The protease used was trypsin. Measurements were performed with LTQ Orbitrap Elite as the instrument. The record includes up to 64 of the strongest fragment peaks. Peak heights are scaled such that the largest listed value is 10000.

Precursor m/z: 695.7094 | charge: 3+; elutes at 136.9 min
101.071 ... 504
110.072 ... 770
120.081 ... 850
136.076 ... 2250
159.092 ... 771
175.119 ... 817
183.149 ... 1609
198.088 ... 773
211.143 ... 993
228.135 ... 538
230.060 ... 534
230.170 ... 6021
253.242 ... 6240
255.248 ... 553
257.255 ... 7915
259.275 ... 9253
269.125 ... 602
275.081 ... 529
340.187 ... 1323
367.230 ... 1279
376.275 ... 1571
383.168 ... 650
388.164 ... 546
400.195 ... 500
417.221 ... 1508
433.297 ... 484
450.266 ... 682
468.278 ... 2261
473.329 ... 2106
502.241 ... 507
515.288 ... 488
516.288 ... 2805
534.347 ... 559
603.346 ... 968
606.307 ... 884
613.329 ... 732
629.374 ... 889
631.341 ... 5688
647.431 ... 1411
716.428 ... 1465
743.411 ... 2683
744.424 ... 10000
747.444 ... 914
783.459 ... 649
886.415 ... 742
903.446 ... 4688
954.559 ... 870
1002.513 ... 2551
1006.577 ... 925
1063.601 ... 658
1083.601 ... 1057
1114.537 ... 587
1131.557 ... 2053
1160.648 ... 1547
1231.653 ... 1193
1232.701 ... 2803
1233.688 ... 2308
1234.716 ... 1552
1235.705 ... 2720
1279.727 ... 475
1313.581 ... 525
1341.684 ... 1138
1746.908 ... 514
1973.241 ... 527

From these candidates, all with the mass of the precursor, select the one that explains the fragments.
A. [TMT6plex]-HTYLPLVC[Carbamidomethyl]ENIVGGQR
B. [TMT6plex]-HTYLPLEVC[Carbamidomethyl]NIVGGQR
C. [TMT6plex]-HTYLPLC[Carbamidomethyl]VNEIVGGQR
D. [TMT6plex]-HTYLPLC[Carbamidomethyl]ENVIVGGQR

Best fit: B
b and y ions that find a matching peak: 12 for A, 15 for B, 11 for C and 11 for D.

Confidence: almost certain
Matched peaks:
y1+ 175.12
y4+ 417.22
y5+ 516.29
y6+ 629.37
y7+ 743.41
y8+ 903.45
y9+ 1002.51
y10+ 1131.56
y12+ 1341.68
b1+ 367.23
b2+ 468.28
b3+ 631.34
b4+ 744.42
b6+ 954.56
b7+ 1083.60
y4-NH3+ 400.20
y8-NH3+ 886.42
y10-NH3+ 1114.54
b2-H2O+ 450.27
b3-H2O+ 613.33
a3+ 603.35
a4+ 716.43
int LP-CO 183.15
int LP 211.14
int NI 228.14
int C[Carbamidomethyl]N 275.08
int PLE 340.19
int C[Carbamidomethyl]NI 388.16
Imm-Q 101.07
Imm-H 110.07
Imm-Y 136.08
whole tag 230.17